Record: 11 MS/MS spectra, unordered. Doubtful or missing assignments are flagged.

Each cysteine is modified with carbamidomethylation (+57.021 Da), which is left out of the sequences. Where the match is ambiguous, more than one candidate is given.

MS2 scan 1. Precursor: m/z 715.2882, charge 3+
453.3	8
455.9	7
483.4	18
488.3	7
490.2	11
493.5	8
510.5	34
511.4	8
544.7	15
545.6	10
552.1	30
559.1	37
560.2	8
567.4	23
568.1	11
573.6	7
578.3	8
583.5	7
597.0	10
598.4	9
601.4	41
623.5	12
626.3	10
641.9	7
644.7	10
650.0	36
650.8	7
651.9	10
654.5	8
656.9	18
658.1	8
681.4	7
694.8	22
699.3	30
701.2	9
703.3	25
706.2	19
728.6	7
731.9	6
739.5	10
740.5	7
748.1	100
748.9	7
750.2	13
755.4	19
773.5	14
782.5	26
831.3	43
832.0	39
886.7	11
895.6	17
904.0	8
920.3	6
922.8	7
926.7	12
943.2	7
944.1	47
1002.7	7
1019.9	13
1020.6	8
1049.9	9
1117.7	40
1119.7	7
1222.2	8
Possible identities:
- AVSPQS[+79.9663]PPS[+79.9663]PNQESAM[+15.9949]NAR, 90%
- AVSPQS[+79.9663]PPSPNQES[+79.9663]AM[+15.9949]NAR, 5%
These differ only in where the modification sits.
Calculated mass: 2142.8443 Da
Observed mass: 2142.843 Da
Order not fixed by the main ion series: A1-S3, P8-S9, P10-S14, A15-R19
Fragment ions (top candidate):
- b5, 483.4
- y4-NH3, 490.2
- y10²⁺, 567.4
- y5, 578.3
- y12²⁺, 699.3
- y13²⁺, 748.1
- y14-H3PO4²⁺, 782.5
- y14²⁺, 831.3
- y15²⁺, 895.6
- y16²⁺, 944.1

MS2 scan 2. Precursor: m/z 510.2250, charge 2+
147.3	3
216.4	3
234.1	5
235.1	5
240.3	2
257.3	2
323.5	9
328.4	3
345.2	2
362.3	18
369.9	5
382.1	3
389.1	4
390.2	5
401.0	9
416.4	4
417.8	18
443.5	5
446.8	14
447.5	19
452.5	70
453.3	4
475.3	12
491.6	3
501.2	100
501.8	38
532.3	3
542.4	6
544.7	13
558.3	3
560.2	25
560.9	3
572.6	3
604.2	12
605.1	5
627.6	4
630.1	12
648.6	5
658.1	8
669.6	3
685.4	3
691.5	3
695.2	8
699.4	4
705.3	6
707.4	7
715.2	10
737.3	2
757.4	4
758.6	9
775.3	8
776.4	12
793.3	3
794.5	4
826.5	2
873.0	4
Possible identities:
- S[+79.9663]FTELSQK, 80%
- SFT[+79.9663]ELSQK, 15%
These differ only in where the modification sits.
Observed mass: 1018.435 Da
Fragment ions (top candidate):
- y3, 362.3
- y7-H2O²⁺, 417.8
- y4, 475.3
- prec-H2O²⁺, 501.2
- b5-H3PO4, 560.2
- y5, 604.2
- y5 M+1, 605.1
- a5, 630.1
- b5, 658.1
- y6, 705.3
- b7-H3PO4, 775.3

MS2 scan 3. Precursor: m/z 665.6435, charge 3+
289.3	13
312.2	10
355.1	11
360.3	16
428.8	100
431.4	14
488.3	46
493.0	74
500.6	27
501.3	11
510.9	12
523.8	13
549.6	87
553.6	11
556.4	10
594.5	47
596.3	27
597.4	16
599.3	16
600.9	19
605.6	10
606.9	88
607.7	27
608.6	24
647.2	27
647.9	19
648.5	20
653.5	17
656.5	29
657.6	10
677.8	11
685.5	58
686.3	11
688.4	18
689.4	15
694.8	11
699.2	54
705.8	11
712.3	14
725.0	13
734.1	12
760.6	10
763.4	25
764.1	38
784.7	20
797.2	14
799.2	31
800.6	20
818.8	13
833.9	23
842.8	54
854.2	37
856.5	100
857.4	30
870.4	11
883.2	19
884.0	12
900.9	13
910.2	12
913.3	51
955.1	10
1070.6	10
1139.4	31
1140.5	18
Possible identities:
- S[+79.9663]GSSAELADLKPAAEGAAGGR, 40%
- SGS[+79.9663]SAELADLKPAAEGAAGGR, 35%
- SGSS[+79.9663]AELADLKPAAEGAAGGR, 20%
These differ only in where the modification sits.
Observed mass: 1993.909 Da
Fragment ions (top candidate):
- y3, 289.3
- b3, 312.2
- y4, 360.3
- y10²⁺ or y14³⁺, 428.8
- y5, 431.4
- y6, 488.3
- y11²⁺, 493.0
- b6-H3PO4, 501.3
- y12²⁺, 549.6
- b6 or y7-H2O, 599.3
- b13-H3PO4²⁺, 605.6
- y13²⁺, 606.9
- b8-H3PO4, 685.5
- b8-H3PO4 M+1, 686.3
- y8, 688.4
- y15²⁺, 699.2
- b7, 712.3
- b16-H3PO4²⁺, 734.1
- y16²⁺, 763.4
- y17²⁺, 799.2
- b17²⁺, 818.8
- y18²⁺, 842.8
- b18²⁺, 854.2
- y10, 856.5
- y10 M+1, 857.4
- b11, 1139.4
- b11 M+1, 1140.5

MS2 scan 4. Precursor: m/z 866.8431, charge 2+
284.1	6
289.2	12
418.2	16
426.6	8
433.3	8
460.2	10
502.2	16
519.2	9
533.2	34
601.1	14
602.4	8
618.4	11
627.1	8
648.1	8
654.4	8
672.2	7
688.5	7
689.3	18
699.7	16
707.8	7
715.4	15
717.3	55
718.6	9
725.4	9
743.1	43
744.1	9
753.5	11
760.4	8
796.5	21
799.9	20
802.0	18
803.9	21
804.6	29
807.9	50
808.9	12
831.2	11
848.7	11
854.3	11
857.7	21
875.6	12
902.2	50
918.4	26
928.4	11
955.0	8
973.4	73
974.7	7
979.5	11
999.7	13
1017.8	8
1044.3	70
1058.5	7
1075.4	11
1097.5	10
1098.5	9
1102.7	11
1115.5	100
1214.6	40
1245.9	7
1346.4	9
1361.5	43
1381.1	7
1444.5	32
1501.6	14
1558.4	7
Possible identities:
- ANDAFVAAASS[+79.9663]DDEGGR, 90%
- ANDAFVAAAS[+79.9663]SDDEGGR, 10%
These differ only in where the modification sits.
Calculated mass: 1731.6737 Da
Observed mass: 1731.672 Da
Order not fixed by the main ion series: A1-A4
Fragment ions (top candidate):
- b3-NH3, 284.1
- y3, 289.2
- y4, 418.2
- b5-NH3, 502.2
- b5, 519.2
- y5, 533.2
- b6-NH3, 601.1
- b6, 618.4
- y6, 648.1
- b7-NH3, 672.2
- b7, 689.3
- y14-H2O²⁺, 707.8
- y7-H3PO4, 717.3
- y15-H3PO4²⁺, 725.4
- b8, 760.4
- b9 or y16²⁺, 831.2
- prec-H2O²⁺, 857.7
- y8, 902.2
- b10, 918.4
- y9, 973.4
- y10, 1044.3
- y11, 1115.5
- y12, 1214.6
- b14-H3PO4, 1346.4
- y13, 1361.5
- b14, 1444.5
- b15, 1501.6
- b16, 1558.4

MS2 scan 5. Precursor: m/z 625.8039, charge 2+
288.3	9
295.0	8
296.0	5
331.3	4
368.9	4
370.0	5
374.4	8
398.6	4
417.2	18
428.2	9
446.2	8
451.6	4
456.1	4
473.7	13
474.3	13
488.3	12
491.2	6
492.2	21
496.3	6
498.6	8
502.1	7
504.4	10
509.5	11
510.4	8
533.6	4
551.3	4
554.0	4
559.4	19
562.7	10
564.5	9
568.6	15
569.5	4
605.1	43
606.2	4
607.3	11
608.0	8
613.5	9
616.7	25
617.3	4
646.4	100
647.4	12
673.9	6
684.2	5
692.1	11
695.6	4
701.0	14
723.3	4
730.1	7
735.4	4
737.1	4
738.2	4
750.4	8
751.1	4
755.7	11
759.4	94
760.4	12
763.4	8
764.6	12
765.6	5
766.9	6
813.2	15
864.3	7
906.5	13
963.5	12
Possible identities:
- FAEGSLDGEGLR, 90%
Calculated mass: 1249.5939 Da
Observed mass: 1249.593 Da
Order not fixed by the main ion series: F1-S5, D7-G8, L11-R12
Fragment ions:
- y2, 288.3
- y4, 474.3
- b5, 492.2
- b6, 605.1
- b6 M+1, 606.2
- prec-H2O²⁺, 616.7
- y6, 646.4
- y6 M+1, 647.4
- y7, 759.4
- y7 M+1, 760.4
- b9, 906.5
- b10, 963.5

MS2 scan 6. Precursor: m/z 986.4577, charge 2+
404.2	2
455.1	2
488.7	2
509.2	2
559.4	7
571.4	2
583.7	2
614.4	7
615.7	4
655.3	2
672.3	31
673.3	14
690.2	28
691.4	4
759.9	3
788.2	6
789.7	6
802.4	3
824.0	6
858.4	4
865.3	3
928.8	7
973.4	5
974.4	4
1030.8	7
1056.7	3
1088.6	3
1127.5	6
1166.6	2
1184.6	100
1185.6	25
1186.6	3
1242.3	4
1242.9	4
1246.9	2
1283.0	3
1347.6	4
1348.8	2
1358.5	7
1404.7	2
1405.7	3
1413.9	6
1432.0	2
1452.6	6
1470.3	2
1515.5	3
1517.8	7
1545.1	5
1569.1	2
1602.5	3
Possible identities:
- GTS[+79.9663]ELGYPGGPFDPLGLSK, 70%
- GT[+79.9663]SELGYPGGPFDPLGLSK, 30%
These differ only in where the modification sits.
Observed mass: 1970.901 Da
Fragment ions (top candidate):
- y4, 404.2
- b4, 455.1
- y6, 614.4
- b7-H3PO4, 690.2
- b7-H3PO4 M+1, 691.4
- b7, 788.2
- y16²⁺, 824.0
- y9, 973.4
- y9 M+1, 974.4
- y12-H2O, 1166.6
- y12, 1184.6
- y12 M+1, 1185.6
- y13, 1347.6
- y13 M+1, 1348.8
- b13, 1358.5
- y14, 1404.7
- y15, 1517.8

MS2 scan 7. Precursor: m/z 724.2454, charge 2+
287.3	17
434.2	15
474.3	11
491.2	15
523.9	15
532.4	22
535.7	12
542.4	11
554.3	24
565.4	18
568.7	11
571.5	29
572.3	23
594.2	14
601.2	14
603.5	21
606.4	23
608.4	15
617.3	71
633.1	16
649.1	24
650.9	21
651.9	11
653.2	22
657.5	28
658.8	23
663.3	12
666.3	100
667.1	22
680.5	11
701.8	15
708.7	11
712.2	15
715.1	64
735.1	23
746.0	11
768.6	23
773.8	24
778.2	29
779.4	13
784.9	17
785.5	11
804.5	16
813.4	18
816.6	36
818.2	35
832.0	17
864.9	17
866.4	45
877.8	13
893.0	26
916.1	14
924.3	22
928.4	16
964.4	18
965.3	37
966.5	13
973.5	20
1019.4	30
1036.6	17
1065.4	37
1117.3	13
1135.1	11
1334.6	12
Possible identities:
- S[+79.9663]GASTDADMFAS[+79.9663]K, 90%
- SGAS[+79.9663]TDADMFAS[+79.9663]K, 10%
These differ only in where the modification sits.
Calculated mass: 1446.4775 Da
Observed mass: 1446.476 Da
Order not fixed by the main ion series: S1-S4, D6-A7, F10-K13
Fragment ions (top candidate):
- y3-H3PO4, 287.3
- y4-H3PO4, 434.2
- y4, 532.4
- y5, 663.3
- y6-H3PO4, 680.5
- prec-H2O²⁺, 715.1
- y6, 778.2
- b9-H3PO4, 818.2
- y8-H3PO4, 866.4
- b9, 916.1
- y8, 964.4
- b10-H3PO4, 965.3
- b10-H3PO4 M+1, 966.5
- b11-H3PO4, 1036.6
- y9, 1065.4

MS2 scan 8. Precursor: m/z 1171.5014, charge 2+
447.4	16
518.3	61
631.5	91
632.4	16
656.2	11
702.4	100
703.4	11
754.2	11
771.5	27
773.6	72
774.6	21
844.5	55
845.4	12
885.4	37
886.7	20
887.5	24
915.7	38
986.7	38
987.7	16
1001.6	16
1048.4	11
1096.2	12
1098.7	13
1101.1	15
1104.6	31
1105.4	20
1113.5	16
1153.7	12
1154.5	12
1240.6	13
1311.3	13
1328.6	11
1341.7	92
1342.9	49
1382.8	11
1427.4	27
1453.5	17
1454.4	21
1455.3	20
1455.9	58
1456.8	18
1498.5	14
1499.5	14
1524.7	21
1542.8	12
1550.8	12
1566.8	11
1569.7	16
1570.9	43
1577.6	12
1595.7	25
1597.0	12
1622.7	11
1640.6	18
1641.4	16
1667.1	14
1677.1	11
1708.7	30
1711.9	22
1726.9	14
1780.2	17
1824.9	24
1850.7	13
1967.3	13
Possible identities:
- AAS[+79.9663]SM[+15.9949]DLDNPEEAAAAALAANSR, 50%
- AASS[+79.9663]M[+15.9949]DLDNPEEAAAAALAANSR, 45%
These differ only in where the modification sits.
Observed mass: 2340.988 Da
Fragment ions (top candidate):
- y4, 447.4
- y5, 518.3
- y6, 631.5
- y6 M+1, 632.4
- y7, 702.4
- y7 M+1, 703.4
- b7-H2O, 754.2
- y8, 773.6
- y8 M+1, 774.6
- y9, 844.5
- y9 M+1, 845.4
- b8, 887.5
- y10, 915.7
- y11, 986.7
- y11 M+1, 987.7
- b9, 1001.6
- b10 or y12-NH3, 1098.7
- a12, 1328.6
- y14, 1341.7
- y14 M+1, 1342.9
- y15, 1455.9
- y15 M+1, 1456.8
- b14, 1498.5
- b14 M+1, 1499.5
- b16-H3PO4, 1542.8
- b15, 1569.7
- y16, 1570.9
- b16-H2O, 1622.7
- b16, 1640.6
- b17, 1711.9
- b18-H3PO4, 1726.9
- b18, 1824.9

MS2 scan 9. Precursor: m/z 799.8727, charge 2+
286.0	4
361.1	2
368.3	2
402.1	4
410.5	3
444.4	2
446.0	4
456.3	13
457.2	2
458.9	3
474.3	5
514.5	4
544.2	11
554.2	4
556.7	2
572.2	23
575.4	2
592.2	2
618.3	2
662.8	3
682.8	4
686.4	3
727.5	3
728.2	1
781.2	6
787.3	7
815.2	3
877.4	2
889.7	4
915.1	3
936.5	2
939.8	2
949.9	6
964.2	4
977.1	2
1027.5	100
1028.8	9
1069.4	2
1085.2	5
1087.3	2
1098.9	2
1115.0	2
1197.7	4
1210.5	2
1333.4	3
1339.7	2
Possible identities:
- M[+15.9949]SS[+79.9663]GIPEDLLAELK, 70%
- M[+15.9949]S[+79.9663]SGIPEDLLAELK, 25%
These differ only in where the modification sits.
Observed mass: 1597.731 Da
Fragment ions (top candidate):
- b4-H3PO4, 361.1
- b3, 402.1
- b4, 458.9
- b5-H3PO4, 474.3
- y9²⁺, 514.5
- a5, 544.2
- b5-H2O, 554.2
- b5, 572.2
- y12²⁺, 682.8
- y6, 686.4
- b8-H3PO4, 815.2
- y9, 1027.5
- y11, 1197.7
- b11, 1210.5

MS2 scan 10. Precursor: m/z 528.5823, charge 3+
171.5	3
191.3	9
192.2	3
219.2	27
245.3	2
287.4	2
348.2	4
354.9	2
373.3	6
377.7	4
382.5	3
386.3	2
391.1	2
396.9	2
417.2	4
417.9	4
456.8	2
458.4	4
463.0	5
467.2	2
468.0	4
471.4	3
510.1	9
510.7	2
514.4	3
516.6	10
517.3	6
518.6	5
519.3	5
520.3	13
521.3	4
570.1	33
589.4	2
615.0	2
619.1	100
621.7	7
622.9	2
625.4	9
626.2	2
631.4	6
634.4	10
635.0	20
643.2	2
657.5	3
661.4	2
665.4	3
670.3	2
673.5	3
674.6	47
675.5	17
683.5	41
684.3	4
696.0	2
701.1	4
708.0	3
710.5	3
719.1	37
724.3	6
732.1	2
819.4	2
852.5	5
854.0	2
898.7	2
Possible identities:
- FAEPVSTPSKS[+79.9663]PEK, 80%
- FAEPVSTPS[+79.9663]KSPEK, 15%
These differ only in where the modification sits.
Observed mass: 1582.725 Da
Fragment ions (top candidate):
- a2, 191.3
- b2, 219.2
- b3, 348.2
- y3, 373.3
- y11-H3PO4²⁺ or y10²⁺, 570.1
- y11²⁺, 619.1
- b6, 631.4
- y12-H3PO4²⁺, 634.4
- y6-H3PO4, 657.5
- y12²⁺, 683.5
- y13²⁺, 719.1
- y7, 852.5

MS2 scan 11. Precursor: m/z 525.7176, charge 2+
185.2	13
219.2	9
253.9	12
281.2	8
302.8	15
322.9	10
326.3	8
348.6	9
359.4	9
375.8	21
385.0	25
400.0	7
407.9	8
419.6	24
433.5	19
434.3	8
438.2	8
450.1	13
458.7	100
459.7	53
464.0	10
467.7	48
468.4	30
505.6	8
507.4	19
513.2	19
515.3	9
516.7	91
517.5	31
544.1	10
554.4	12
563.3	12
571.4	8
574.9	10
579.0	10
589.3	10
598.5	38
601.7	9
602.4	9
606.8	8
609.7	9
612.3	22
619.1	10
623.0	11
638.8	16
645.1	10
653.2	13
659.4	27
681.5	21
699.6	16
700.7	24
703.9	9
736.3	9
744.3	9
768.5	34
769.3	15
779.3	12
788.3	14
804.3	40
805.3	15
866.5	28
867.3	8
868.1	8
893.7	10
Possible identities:
- SPS[+79.9663]SGNFFK, 60%
- SPSS[+79.9663]GNFFK, 35%
These differ only in where the modification sits.
Observed mass: 1049.421 Da
Fragment ions (top candidate):
- b2, 185.2
- prec-H2O²⁺, 516.7
- y5, 612.3
- b7-H3PO4, 659.4
- y6, 699.6
- y7-H3PO4, 768.5
- y7, 866.5
- y7 M+1, 867.3

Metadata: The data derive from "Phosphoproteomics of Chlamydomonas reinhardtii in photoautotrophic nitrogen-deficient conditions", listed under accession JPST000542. The study asks which phosphorylation events depend on the kinase TAR1 in Chlamydomonas reinhardtii under photoautotrophic nitrogen-deficient conditions with air containing 5% CO2. Wild type, the tar1-1 mutant and a third line (C1, probably a complemented line) were sampled at 0, 0.5 and 6 h, with four replicates each, for phosphoproteomics. Phosphopeptide-enriched digests of Chlamydomonas cells analysed by LC-MS/MS on an LTQ Orbitrap. Digested with trypsin. Analysis was carried out on LTQ Orbitrap. Low-resolution MS/MS; allow 0.5 m/z on fragment masses.